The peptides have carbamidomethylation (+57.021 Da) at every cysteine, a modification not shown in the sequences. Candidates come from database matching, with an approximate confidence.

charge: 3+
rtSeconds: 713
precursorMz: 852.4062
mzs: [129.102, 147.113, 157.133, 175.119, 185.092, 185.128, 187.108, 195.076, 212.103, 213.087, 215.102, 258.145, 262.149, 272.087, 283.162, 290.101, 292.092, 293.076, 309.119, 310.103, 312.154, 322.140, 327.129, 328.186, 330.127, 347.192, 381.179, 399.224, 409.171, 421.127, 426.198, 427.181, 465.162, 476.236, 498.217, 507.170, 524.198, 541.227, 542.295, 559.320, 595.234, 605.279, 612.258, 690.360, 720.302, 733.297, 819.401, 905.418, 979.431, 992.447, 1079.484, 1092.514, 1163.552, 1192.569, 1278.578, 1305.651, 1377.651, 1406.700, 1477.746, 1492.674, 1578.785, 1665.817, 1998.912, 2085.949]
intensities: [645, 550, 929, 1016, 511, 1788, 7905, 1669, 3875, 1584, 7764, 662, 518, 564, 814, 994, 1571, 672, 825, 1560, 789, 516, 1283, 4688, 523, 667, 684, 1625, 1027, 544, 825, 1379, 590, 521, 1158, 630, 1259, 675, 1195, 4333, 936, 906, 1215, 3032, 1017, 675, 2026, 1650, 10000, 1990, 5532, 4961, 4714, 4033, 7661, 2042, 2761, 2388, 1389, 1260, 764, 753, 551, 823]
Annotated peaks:
- 129.10: y1-H2O
- 147.11: y1
- 187.11: a2
- 215.10: b2
- 258.15: y2-H2O
- 328.19: b3
- 330.13: internal-EEA
- 347.19: y3
- 399.22: b4
- 476.24: y4
- 605.28: y5
- 720.30: y6
- 905.42: y8
- 992.45: y9
- 1079.48: y10
- 1192.57: y11
- 1305.65: y12
- 1406.70: y13
- 1477.75: y14
- 1578.79: y15
- 1665.82: y16
- 1998.91: y19
- 2085.95: y20
Best candidate: DVLAASSDMSTATLLSSGKDEEAEK [very high]
Modified residues: none | Precursor error: +0.5 ppm | Bonds covered: 19 of 24 | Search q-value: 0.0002 | Residues the ladder does not order: D1-V2, S7-M9, G18-K19, A23-E24

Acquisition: Cleavage enzyme: trypsin. Which instrument? Orbitrap Fusion Lumos.